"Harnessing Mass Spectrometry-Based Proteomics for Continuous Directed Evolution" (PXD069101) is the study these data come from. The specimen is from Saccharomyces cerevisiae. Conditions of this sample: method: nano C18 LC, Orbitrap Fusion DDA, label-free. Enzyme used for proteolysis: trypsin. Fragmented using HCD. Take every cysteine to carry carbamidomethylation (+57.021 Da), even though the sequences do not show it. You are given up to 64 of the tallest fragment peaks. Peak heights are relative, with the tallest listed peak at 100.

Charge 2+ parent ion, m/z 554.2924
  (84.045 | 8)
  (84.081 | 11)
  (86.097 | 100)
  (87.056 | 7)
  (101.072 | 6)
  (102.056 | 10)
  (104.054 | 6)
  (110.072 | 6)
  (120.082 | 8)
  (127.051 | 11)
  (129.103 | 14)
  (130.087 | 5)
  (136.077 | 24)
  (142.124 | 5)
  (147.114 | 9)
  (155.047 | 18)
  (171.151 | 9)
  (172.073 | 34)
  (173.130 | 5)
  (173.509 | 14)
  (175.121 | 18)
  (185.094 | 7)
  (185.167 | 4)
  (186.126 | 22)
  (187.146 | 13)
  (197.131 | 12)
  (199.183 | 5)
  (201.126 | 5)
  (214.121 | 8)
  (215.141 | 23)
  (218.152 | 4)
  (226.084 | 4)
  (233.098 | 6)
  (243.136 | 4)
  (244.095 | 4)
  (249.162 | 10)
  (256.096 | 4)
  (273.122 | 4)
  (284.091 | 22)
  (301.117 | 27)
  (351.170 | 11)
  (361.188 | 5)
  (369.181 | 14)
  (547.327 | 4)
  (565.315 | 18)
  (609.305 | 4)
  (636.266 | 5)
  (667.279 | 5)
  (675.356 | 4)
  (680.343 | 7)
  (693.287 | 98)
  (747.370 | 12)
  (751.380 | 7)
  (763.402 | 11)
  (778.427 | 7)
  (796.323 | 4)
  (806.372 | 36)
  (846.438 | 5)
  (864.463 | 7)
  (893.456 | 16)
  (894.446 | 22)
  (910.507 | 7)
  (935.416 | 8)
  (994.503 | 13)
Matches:
- LYVEIGGNDK (uncertain, 55%)
Observed mass: 1106.570 Da
Explained peaks: y(1) (147.11); y(9) (994.50); b(8) (846.44); y(1)-H2O (129.10); y(1)-NH3 (130.09); a(2) (249.16); immonium E-H2O (84.05); immonium K-NH3 (84.08); immonium L/I (86.10); immonium N (87.06); immonium E (102.06); immonium Y (136.08)